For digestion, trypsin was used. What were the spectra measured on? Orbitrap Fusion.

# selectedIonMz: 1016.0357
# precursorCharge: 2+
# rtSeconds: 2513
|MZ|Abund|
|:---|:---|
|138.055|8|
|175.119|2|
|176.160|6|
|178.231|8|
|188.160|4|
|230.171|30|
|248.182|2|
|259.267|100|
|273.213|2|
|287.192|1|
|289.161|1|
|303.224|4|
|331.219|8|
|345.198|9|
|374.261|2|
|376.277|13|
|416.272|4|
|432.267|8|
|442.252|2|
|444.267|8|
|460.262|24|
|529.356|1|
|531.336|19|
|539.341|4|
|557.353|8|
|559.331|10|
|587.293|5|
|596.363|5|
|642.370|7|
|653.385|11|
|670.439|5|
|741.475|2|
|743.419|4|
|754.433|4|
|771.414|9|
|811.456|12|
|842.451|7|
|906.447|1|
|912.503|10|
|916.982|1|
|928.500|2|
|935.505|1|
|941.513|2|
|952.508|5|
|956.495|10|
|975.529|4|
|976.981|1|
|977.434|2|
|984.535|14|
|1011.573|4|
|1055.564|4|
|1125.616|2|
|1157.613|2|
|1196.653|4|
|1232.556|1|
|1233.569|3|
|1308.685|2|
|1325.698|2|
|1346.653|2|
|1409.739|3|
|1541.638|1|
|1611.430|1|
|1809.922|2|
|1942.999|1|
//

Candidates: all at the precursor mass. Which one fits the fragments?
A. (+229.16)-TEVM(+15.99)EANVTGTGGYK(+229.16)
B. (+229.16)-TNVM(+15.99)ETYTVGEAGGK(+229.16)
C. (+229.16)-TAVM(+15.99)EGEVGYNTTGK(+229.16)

Answer A: (+229.16)-TEVM(+15.99)EANVTGTGGYK(+229.16). b and y ion matches: 15 for A, 2 for B and 3 for C.

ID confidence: high, 90%
Explained peaks: 230.171: whole tag, 303.224: a(1), 331.219: b(1), 376.277: y(1), 432.267: a(2), 442.252: b(2)-H2O, 460.262: b(2), 531.336: a(3), 539.341: y(2), 559.331: b(3), 596.363: y(3), 642.370: b(4)-CH4SO, 653.385: y(4), 754.433: y(5), 771.414: b(5)-CH4SO, 811.456: y(6), 842.451: b(6)-CH4SO, 906.447: b(6), 912.503: y(7), 956.495: b(7)-CH4SO, 1011.573: y(8), 1055.564: b(8)-CH4SO, 1125.616: y(9), 1196.653: y(10), 1325.698: y(11)